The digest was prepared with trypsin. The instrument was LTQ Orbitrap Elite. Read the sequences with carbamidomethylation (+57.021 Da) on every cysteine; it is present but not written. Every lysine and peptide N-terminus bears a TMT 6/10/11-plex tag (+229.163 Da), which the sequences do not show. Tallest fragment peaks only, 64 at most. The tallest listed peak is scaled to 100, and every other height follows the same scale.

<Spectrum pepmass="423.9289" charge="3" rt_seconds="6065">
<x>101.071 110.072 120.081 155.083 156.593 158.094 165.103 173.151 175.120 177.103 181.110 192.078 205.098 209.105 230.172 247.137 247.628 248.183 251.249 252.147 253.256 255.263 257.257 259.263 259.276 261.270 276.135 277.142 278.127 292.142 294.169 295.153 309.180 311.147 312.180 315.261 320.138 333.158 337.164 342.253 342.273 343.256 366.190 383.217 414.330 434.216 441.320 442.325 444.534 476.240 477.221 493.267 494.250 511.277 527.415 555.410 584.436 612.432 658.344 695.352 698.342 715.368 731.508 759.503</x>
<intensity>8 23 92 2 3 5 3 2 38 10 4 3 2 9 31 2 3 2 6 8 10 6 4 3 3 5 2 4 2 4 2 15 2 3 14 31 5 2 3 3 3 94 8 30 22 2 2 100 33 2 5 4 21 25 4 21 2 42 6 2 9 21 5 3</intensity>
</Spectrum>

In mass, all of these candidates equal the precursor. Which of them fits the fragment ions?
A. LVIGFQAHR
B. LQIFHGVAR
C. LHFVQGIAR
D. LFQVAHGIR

LVIGFQAHR, choice A. The number of matched b and y ions is 12 for A, 2 for B, 2 for C and 2 for D.

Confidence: 99%
Explained peaks:
| m/z | ion |
|---|---|
| 101.071 | imm. Q |
| 110.072 | imm. H |
| 120.081 | imm. F |
| 156.593 | y2++ |
| 158.094 | y1-NH3 |
| 175.120 | y1 |
| 177.103 | int. GF-CO |
| 181.110 | int. AH-CO |
| 205.098 | int. GF |
| 209.105 | int. AH |
| 230.172 | tag ion |
| 247.628 | y4-NH3++ |
| 276.135 | int. FQ |
| 294.169 | y2-H2O |
| 295.153 | y2-NH3 |
| 312.180 | y2 |
| 315.261 | a1 |
| 333.158 | int. GFQ |
| 337.164 | int. QAH |
| 343.256 | b1 |
| 366.190 | y3-NH3 |
| 383.217 | y3 |
| 414.330 | a2 |
| 442.325 | b2 |
| 493.267 | y4-H2O |
| 494.250 | y4-NH3 |
| 511.277 | y4 |
| 527.415 | a3 |
| 555.410 | b3 |
| 584.436 | a4 |
| 612.432 | b4 |
| 658.344 | y5 |
| 698.342 | y6-NH3 |
| 715.368 | y6 |
| 731.508 | a5 |
| 759.503 | b5 |